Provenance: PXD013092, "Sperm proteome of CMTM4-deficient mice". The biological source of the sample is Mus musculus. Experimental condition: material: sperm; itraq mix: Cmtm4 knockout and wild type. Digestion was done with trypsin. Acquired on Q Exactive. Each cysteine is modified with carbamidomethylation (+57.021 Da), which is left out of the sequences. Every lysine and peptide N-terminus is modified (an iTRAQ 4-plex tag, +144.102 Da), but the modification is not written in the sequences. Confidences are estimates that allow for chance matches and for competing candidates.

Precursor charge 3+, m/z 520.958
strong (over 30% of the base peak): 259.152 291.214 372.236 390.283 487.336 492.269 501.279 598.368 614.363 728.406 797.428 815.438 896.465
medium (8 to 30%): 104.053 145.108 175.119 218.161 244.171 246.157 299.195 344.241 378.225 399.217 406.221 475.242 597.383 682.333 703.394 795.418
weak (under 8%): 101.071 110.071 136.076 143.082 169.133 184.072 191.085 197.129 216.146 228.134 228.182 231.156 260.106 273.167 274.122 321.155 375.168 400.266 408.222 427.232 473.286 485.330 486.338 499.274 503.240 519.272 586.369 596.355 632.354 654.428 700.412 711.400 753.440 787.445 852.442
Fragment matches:
- 291.21: y1 +K
- 390.28: y2 +V
- 487.34: y3 +P
- 244.17: y3++
- 216.15: b1 +A
- 273.17: b2 +G
- 372.24: b3 +V
- 501.28: b4 +E
- 614.36: b5 +L
- 728.41: b6 +N
- 815.44: b7 +S
- 597.38: y4-H2O
- 598.37: y4-NH3
- 596.36: b5-H2O
- 797.43: b7-H2O
- 344.24: a3
- 473.29: a4
- 586.37: a5
- 700.41: a6
- 787.45: a7
- 169.13: internal PV-CO
- 197.13: internal PV
- 228.13: internal LN
- 260.11: internal MQ
- 101.07: immonium Q
- 104.05: immonium M
- 145.11: whole tag
Putative peptide: AGVELNSMQPVK
Probability correct: 0.99
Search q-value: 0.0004
Organism: Mus musculus
Precursor neutral mass: 1559.852 Da
Specificity: one end was not made by the enzyme
Residues the ladder does not order: M8-Q9